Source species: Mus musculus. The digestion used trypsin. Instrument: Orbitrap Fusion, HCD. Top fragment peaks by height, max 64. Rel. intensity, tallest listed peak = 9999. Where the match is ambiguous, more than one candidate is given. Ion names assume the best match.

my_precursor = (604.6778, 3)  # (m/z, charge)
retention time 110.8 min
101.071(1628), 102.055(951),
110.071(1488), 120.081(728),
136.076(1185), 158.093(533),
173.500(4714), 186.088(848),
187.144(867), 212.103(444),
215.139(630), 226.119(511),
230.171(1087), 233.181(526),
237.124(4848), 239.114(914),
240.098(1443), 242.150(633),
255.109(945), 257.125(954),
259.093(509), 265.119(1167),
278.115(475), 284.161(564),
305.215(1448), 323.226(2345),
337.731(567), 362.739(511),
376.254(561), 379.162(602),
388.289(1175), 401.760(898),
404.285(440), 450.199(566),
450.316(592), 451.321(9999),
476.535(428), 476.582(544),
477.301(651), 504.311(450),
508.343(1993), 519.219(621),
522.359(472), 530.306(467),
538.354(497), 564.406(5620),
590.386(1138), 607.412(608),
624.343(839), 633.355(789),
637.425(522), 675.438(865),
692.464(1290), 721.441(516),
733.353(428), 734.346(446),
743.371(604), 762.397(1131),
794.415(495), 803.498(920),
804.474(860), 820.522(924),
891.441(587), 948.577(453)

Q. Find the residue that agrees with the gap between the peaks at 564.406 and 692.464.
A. It works out to 128.058, which fits glutamine (Q) (residue mass 128.059).

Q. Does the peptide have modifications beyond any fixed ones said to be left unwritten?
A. Yes. Reportable: a TMTpro tag on K13.

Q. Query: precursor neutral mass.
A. 1811.012 Da, found by subtracting 1.00728 from the m/z and multiplying the difference by 3.

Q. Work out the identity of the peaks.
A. 451.321 y(1) | 564.406 y(2) | 692.464 y(3) | 820.522 y(4) | 948.577 y(5) | 265.119 b(2) | 379.162 b(3) | 450.199 b(4) | 675.438 y(3)-NH3 | 803.498 y(4)-NH3 | 519.219 b(5)-H2O | 733.353 b(7)-H2O | 237.124 a(2) | 158.093 int NA-CO | 186.088 int NA | 187.144 int IT-CO | 215.139 int IT | 242.150 int LQ | 257.125 int QQ | 278.115 int YN | 101.071 immonium Q | 136.076 immonium Y | 305.215 intact tag

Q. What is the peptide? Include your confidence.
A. TYNASITLQQQLK(tmtpro)
Certainty: 99%

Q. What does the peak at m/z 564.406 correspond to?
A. m/z 564.406 is y(2): the last 2 residues (LK), charge 1+.

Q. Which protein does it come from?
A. DNA topoisomerase 1 (Top1, Q04750), residues 593 to 605.